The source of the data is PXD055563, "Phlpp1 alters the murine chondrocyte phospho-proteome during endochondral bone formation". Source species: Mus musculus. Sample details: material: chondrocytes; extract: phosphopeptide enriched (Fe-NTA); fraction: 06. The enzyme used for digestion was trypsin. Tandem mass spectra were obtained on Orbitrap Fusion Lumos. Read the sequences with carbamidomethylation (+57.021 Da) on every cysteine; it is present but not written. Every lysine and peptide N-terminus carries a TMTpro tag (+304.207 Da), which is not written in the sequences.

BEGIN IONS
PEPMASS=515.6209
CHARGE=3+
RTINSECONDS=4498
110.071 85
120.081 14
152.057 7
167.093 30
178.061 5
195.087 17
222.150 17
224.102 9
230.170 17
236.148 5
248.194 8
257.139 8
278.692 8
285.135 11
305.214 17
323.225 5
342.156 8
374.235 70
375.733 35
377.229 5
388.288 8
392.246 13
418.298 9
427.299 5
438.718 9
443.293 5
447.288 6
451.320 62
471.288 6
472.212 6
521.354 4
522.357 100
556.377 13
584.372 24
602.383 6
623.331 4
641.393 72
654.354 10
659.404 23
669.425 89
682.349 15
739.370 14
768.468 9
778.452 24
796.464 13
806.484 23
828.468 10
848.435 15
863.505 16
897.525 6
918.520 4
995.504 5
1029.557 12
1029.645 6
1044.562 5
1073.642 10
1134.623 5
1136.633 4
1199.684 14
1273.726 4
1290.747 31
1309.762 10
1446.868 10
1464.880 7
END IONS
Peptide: S(+79.97)PLGHFAK
Confidence in the match: 99%
Lower-ranked matches: none close
Formula: C56[13C]14H112N13[15N]4O19P | Error: -0.0 ppm | Intensity explained: 60% | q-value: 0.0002 | Precursor neutral mass: 1543.841 Da
Ions assigned: [(451.320, "y1"), (522.357, "y2"), (669.425, "y3"), (806.484, "y4"), (863.505, "y5"), (1073.642, "y7"), (472.212, "b1"), (682.349, "b3"), (739.370, "b4"), (438.718, "b5 2+"), (471.288, "b2-H3PO4"), (584.372, "b3-H3PO4"), (641.393, "b4-H3PO4"), (778.452, "b5-H3PO4"), (654.354, "a3"), (167.093, "internal GH-CO"), (195.087, "internal GH"), (257.139, "internal HF-CO"), (285.135, "internal HF"), (342.156, "internal GHF"), (623.331, "internal PLGHFA"), (110.071, "immonium H"), (120.081, "immonium F"), (305.214, "intact tag")]